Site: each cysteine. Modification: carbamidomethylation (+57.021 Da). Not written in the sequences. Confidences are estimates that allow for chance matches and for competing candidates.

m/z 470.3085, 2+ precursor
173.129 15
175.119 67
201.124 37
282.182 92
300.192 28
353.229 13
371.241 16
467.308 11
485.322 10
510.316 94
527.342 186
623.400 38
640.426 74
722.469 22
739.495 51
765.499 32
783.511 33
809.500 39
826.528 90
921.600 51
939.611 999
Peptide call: LSVLPVRR (almost certain, 99%)
Mods: none
Chemical formula: C42H78N14O10
Monoisotopic mass: 938.6025 Da
Precursor error: -0.1 ppm
Intensity explained: 94%
Bonds covered: 5 of 7
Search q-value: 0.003
Organism: Spodoptera frugiperda
Measured neutral mass: 938.602 Da
Residues the ladder does not order: P5-R7
Peak identities:
173.129 15 a2
175.119 67 y1
201.124 37 b2
282.182 92 b3-H2O
300.192 28 b3
353.229 13 int. PVR
371.241 16 none
467.308 11 none
485.322 10 none
510.316 94 y4-NH3
527.342 186 y4
623.400 38 y5-NH3
640.426 74 y5
722.469 22 y6-NH3
739.495 51 y6
765.499 32 b7
783.511 33 none
809.500 39 y7-NH3
826.528 90 y7
921.600 51 none
939.611 999 precursor

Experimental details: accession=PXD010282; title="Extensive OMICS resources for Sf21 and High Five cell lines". The study's record names Spodoptera frugiperda and Trichoplusia ni. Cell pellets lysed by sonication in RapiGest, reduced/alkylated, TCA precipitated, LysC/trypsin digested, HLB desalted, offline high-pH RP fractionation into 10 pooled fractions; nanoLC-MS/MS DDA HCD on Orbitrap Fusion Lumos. The sample: strain: High Five; material: cells; extract: tryptic peptides, high pH reversed-phase prefractionated; method: MaxQuant Andromeda peak list, HCD FTMS. Enzyme: trypsin. Fragments with a clear isotope pattern were recalculated as singly charged ions.